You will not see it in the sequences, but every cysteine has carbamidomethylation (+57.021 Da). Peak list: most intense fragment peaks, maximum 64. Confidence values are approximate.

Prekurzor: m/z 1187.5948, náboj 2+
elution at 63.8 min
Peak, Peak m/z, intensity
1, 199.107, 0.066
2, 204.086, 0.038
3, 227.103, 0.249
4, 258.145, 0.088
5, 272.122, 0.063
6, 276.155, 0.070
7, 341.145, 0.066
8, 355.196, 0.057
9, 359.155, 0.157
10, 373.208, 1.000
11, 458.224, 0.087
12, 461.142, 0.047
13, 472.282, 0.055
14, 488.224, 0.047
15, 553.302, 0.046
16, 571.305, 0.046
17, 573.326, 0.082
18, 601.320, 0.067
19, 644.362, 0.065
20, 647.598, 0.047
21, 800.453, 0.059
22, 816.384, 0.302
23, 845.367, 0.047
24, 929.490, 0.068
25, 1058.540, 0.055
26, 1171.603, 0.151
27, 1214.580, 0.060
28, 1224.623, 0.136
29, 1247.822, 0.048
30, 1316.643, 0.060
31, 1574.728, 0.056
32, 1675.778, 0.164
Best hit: VSAEALKTEELCGNEVATVPEK
Est. probability: 99%
PTMs: only the fixed ones
Calculated monoisotopic mass: 2373.1734 Da
Mass error: +0.7 ppm
Share of listed intensity explained: 85%
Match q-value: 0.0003
Species: Salmo salar
Identified fragments:
* 199.107 = internal-PE-CO
* 227.103 = internal-PE
* 258.145 = b3
* 272.122 = internal-AEA
* 276.155 = y2
* 355.196 = y3-H2O
* 359.155 = internal-SAEA
* 373.208 = y3
* 458.224 = b5
* 461.142 = internal-CGNE
* 472.282 = y4
* 553.302 = b6-H2O
* 571.305 = b6
* 573.326 = y5
* 644.362 = y6
* 800.453 = b8
* 816.384 = b15 2+
* 929.490 = b9
* 1058.540 = b10
* 1171.603 = b11
* 1316.643 = y12
* 1574.728 = y14
* 1675.778 = y15

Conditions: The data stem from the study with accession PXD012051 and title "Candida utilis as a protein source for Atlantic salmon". The biological material was derived from Salmo salar. Experimental condition: material: blood plasma. Proteins were cut into peptides with trypsin. The instrument was Q Exactive.